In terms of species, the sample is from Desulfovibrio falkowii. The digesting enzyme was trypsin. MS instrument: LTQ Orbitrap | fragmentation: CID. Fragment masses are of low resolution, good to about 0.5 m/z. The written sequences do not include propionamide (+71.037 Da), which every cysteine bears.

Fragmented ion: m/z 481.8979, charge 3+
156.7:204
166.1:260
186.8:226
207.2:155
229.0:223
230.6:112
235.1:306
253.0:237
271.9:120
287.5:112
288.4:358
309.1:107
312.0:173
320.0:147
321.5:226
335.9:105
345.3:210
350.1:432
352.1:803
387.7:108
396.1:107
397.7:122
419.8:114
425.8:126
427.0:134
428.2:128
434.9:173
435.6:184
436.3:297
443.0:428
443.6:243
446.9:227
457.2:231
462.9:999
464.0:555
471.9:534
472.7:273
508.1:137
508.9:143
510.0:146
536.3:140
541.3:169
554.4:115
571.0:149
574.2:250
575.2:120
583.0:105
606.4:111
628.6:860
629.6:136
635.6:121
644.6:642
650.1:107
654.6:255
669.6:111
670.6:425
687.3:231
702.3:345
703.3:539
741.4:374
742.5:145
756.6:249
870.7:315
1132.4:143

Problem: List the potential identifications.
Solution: GVDREIAEMMHR
Estimated probability: 99%

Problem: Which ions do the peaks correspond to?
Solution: 156.7: y2++, 443.0: y3+, 574.2: y4+, 703.3: y5+, 352.1: y5++, 387.7: y6++, 508.9: y8++, 644.6: y10++, 462.9: y11+++, 670.6: b6+, 335.9: b6++, 741.4: b7+, 1132.4: b10+, 427.0: b8-H2O++, 635.6: b11++ or y10-H2O++, 575.2: y4+ 13C, 742.5: b7+ 13C

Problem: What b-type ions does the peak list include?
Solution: b6, b7 and b10.

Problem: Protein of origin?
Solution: Carbon monoxide dehydrogenase (cooS, A0ABQ0EAV4), residues 191 to 202.